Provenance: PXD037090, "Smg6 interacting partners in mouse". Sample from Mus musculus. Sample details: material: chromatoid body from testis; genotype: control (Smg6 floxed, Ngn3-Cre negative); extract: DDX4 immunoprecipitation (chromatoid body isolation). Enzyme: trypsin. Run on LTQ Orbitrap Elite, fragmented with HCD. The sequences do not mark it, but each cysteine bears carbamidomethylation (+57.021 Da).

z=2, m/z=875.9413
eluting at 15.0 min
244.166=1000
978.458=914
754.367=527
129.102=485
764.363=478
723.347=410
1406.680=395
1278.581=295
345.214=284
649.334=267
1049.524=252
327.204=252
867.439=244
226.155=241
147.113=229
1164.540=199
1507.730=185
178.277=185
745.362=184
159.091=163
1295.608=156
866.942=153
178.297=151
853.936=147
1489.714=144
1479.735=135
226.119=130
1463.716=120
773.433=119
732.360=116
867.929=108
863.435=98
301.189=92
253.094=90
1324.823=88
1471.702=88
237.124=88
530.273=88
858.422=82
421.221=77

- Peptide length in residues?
  The peptide has 14 residues.

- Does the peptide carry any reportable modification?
  None.

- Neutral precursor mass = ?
  1749.868 Da, where the mass equals 2 times (m/z − 1.00728).

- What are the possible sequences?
  TYRIDDVDWNKTPK
Estimated probability: 99%
Also possible: nothing close

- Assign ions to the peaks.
  y2 (244.166); b8 (978.458); b12 2+ (754.367); y1-H2O (129.102); b6 (764.363); b11 (1406.680); b10 (1278.581); y3 (345.214); b5 (649.334); y3-H2O (327.204); parent-NH3 2+ (867.439); y2-H2O (226.155); y1 (147.113); b9 (1164.540); b12 (1507.730); b12-H2O 2+ (745.362); Imm-W (159.091); parent-H2O 2+ (866.942); b12-H2O (1489.714); a12 (1479.735); y6 (773.433); b7 (863.435); a2 (237.124); internal WNKT (530.273); b3 (421.221)

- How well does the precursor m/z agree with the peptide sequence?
  The theoretical m/z is 875.9416, which gives an error of -0.3 ppm.

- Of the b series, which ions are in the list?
  b3, b5, b6, b7, b8, b9, b10, b11 and b12.